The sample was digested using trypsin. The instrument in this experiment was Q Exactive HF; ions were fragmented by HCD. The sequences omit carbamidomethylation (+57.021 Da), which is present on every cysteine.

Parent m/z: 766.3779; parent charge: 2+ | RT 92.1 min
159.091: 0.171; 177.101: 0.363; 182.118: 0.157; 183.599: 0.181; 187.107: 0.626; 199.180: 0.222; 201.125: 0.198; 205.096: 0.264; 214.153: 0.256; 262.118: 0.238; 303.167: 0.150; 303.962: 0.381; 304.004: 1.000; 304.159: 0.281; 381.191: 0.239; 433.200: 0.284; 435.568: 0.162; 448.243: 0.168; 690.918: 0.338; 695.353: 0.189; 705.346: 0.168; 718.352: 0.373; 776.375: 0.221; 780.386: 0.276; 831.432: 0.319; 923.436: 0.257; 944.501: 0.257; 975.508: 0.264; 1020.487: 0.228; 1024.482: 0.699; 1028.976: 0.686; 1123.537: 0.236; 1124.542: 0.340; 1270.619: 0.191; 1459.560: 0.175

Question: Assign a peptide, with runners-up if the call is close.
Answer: GFGFVTFADAASVDK
Posterior probability: 99%
Alternatives: none close

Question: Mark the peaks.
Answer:
| m/z | ion |
|---|---|
| 1024.482 | y10 |
| 177.101 | a2 |
| 205.096 | b2 |
| 923.436 | y9 |
| 262.118 | b3 |
| 776.375 | y8 |
| 1270.619 | b13 |
| 448.243 | y4 |
| 705.346 | y7 |

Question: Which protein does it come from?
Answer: RNA-binding protein Musashi homolog 2 (msi2b, A0A8M3AIG3), residues 63 to 77.

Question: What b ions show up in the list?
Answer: b2, b3 and b13.

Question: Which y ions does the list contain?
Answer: y4, y7, y8, y9 and y10.